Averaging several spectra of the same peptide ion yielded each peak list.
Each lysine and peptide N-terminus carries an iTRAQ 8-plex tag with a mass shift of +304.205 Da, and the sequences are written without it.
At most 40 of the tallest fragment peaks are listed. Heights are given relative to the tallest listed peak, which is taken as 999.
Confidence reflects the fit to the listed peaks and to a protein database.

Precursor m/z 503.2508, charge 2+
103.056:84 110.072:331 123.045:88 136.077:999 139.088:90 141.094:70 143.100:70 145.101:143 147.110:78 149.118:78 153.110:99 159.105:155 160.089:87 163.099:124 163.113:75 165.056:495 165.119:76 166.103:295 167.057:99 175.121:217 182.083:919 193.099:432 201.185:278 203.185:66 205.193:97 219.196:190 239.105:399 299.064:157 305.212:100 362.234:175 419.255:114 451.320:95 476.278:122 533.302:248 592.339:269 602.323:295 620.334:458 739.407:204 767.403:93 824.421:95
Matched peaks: 136.077 imm Y, 182.083 y1, 239.105 y2, 305.212 cleaved tag, 362.234 b1, 419.255 b2, 476.278 b3, 533.302 b4, 592.339 a5, 602.323 b5-H2O, 620.334 b5, 739.407 a6, 767.403 b6, 824.421 b7
Putative peptide: GGGGSFGY
ID confidence: 99%
Elemental formula: C38[13C]7H64N11[15N]O14 | Calculated mass: 1004.4870 Da | Share of listed intensity explained: 52% | Backbone bonds with an ion: 7 of 7 | Residues whose order the peaks leave open: none

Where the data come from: The sample was taken from Escherichia coli. Fragmented using HCD.